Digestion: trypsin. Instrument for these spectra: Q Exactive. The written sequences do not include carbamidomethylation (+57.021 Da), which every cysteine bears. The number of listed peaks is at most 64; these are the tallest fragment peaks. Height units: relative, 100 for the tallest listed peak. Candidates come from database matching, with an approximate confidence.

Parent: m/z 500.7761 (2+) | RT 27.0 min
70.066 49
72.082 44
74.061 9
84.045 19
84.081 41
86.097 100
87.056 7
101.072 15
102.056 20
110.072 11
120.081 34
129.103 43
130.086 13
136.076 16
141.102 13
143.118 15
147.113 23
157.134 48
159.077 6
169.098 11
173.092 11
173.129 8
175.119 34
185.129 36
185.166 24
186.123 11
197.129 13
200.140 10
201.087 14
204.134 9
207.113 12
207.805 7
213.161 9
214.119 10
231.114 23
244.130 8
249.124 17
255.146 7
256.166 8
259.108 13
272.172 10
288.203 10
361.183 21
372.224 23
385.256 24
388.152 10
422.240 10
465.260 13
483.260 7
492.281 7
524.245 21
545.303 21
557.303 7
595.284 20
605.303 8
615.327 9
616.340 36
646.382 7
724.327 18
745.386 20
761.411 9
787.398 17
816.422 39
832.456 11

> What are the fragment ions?
mz,ion
175.12,y1
288.20,y2
545.30,y5
616.34,y6
745.39,y7
816.42,y8
465.26,y9++
185.13,b2
256.17,b3
157.13,a2
84.05,immonium E-H2O
86.10,immonium L/I
102.06,immonium E

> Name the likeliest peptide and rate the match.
{"ALAEAGAEIR": "99%"}

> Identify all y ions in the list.
y1, y2, y5, y6, y7, y8 and y9.

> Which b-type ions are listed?
b2 and b3.

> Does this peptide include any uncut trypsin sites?
No, none.

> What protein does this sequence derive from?
Phosphoenolpyruvate synthase (DPR02_25205, A0AAQ0JHV1, Burkholderia cepacia), residues 87 to 96; the same sequence is also encoded elsewhere (other genes: 14).